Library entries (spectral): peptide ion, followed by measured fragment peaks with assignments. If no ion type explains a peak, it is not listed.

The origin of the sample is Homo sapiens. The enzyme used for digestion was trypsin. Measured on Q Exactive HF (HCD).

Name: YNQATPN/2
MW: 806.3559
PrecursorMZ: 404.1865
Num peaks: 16
70.066 100 P immonium
74.061 15 T immonium
84.045 4 Q-NH3 immonium
87.056 10 N immonium
101.072 14 Q immonium
133.061 21 y1+
136.076 46 Y immonium
200.104 5 internal-QA
213.088 28 y2-NH3+
230.115 61 y2+
243.109 10 internal-NQ
261.088 4 b2-NH3+
278.114 11 b2+
331.161 3 y3+
389.149 4 b3-NH3+
406.175 8 b3+
Conf.: 95%